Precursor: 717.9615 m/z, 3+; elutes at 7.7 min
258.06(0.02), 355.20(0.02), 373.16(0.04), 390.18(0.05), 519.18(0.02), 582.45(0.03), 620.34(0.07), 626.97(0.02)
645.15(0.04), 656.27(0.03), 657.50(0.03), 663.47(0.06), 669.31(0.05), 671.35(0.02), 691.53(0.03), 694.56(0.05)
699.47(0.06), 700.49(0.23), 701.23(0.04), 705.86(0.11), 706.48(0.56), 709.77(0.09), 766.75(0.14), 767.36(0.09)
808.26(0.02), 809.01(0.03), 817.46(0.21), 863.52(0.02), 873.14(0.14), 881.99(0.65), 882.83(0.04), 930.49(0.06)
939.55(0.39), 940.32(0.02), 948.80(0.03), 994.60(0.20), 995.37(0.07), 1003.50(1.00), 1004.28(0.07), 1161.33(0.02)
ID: THTTSQC(+71.04)SEDKENTEDQQ
Assignment confidence: more likely than not, 70%
Observed mass: 2150.863 Da
Ions assigned: y3-NH3 at 373.16 | y3 at 390.18 | y4 at 519.18 | y5 at 620.34 | b11++ at 645.15 | b6 at 656.27 | b12++ at 709.77 | b13++ at 766.75 | b14++ at 817.46 | y7 at 863.52 | b15-H2O++ at 873.14 | b15++ at 881.99 | b16-H2O++ at 930.49 | b16++ at 939.55 | b17-H2O++ at 994.60 | b17++ at 1003.50 | b10 at 1161.33

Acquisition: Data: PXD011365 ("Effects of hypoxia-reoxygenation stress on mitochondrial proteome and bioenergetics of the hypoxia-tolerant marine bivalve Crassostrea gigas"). The sample was obtained from Magallana gigas. Digestion enzyme: trypsin. Note that fragmentation was by CID. Fragments were measured at unit resolution, so match them within 0.5 m/z.